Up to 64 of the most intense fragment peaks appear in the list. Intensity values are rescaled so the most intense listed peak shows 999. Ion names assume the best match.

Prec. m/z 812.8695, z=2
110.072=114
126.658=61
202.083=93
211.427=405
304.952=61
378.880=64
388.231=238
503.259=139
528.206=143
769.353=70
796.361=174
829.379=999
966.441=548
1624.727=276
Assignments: 388.231 (y3 +VNR) | 503.259 (y4 +D) | 829.379 (y7 +PND) | 966.441 (y8 +H) | 202.083 (b2 +NS) | 796.361 (b7) | 528.206 (b5-H2O) | 1624.727 (parent) | 110.072 (immonium H)
Proposed peptide: NSDQTIHPNDDVNR
Certainty: 0.90
Formula: C64H101N23O27
Theoretical neutral mass: 1623.7237 Da
Share of listed intensity explained: 80%
Backbone bonds with an ion: 5 of 13
Protein match: Fumarate hydratase class II (fumC, P07343)
Position in protein: 121-134
Observed mass: 1623.724 Da

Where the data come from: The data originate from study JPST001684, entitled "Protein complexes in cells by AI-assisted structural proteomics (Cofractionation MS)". Material from Bacillus subtilis subsp. subtilis str. 168 was analysed. Conditions of this sample: strain: 168. Digestion: trypsin. Source instrument: Q Exactive.